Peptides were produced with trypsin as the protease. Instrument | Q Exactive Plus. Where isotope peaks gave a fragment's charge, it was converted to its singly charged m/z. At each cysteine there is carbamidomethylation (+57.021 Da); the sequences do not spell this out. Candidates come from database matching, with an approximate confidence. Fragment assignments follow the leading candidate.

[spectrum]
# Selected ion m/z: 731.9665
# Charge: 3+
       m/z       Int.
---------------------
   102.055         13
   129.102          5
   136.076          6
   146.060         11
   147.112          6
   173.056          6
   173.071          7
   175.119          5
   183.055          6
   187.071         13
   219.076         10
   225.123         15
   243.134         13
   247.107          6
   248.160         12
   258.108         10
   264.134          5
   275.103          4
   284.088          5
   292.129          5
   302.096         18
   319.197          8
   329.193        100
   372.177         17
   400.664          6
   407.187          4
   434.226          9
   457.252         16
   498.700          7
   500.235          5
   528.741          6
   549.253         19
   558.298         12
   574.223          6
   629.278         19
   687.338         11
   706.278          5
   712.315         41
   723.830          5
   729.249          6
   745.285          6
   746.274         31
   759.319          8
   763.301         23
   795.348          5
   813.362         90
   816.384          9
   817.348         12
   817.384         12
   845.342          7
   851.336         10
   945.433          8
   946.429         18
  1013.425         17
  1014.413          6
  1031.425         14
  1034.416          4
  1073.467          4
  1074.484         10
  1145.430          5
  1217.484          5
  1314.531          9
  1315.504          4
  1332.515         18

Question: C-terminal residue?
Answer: K (lysine).

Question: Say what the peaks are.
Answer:
- 147.112: y1
- 248.160: y2
- 319.197: y3
- 434.226: y4
- 549.253: y5
- 712.315: y6
- 813.362: y7
- 407.187: y7^2+
- 1031.425: y8
- 1217.484: y10
- 1332.515: y11
- 292.129: b2
- 706.278: b6
- 763.301: b7
- 1034.416: b10
- 129.102: y1-18
- 795.348: y7-18
- 1013.425: y8-18
- 1014.413: y8-17
- 1315.504: y11-17
- 275.103: b2-17
- 574.223: b5-18
- 745.285: b7-18
- 746.274: b7-17
- 845.342: b8-17
- 264.134: a2
- 173.056: int DG
- 187.071: int GE
- 284.088: int DGE-18
- 302.096: int DGE
- 102.055: imm E
- 136.076: imm Y

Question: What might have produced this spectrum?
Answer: QYANDNGVDGEW[+31.9898]TYDDATK
Match confidence: good

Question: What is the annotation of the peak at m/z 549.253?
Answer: The peak at m/z 549.253 belongs to y5, i.e. the last 5 residues (DDATK), charge 1+.

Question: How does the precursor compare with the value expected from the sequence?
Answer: A theoretical m/z of 731.9663 puts the error at +0.3 ppm.

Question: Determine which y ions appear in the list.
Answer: y1, y2, y3, y4, y5, y6, y7, y8, y10 and y11.

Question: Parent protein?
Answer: Immunoglobulin G-binding protein G (spg, P06654, Streptococcus sp.), residues 258 to 276.